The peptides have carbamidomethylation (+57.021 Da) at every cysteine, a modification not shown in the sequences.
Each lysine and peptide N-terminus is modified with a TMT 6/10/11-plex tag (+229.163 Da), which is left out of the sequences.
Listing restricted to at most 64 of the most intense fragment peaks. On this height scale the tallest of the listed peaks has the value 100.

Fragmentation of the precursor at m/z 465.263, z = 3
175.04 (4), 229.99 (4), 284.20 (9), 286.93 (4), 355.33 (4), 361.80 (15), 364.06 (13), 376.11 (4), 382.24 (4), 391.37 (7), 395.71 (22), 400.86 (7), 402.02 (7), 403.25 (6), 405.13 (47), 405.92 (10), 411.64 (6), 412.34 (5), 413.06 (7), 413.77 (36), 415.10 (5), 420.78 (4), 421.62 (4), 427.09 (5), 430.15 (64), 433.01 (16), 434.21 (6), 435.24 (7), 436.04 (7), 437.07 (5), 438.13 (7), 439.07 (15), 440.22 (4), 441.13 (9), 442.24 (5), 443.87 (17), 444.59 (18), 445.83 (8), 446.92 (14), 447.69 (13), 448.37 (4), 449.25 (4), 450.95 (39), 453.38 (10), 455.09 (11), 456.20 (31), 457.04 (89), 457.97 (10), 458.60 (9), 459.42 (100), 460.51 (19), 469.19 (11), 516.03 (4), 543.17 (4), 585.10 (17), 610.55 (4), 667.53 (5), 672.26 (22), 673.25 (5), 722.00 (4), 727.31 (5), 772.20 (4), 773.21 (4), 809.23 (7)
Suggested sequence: TVLEHQPGQR (95%)
Formula: C57[13C]4H101N18[15N]O18 | Calculated monoisotopic mass: 1392.7677 Da | Explained intensity: 47% | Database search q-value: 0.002 | Taxon: Mus musculus | Residues the ladder does not order: T1-V2, P7-Q9
Identified fragments: 175.04 is y1+; 361.80 is y6++; 405.13 is b5++; 430.15 is b2+; 439.07 is y4-H2O+; 440.22 is y4-H2O+ M+1; 457.04 is y4+; 457.97 is y4+ M+1; 459.42 is p-H2O+++; 469.19 is b6++; 543.17 is b3+; 585.10 is y5+; 672.26 is b4+; 673.25 is b4+ M+1; 809.23 is b5+

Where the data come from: Material from Mus musculus was analysed. Digestion protease: trypsin. Fragmentation: CID. Fragment m/z values are accurate only to about 0.5.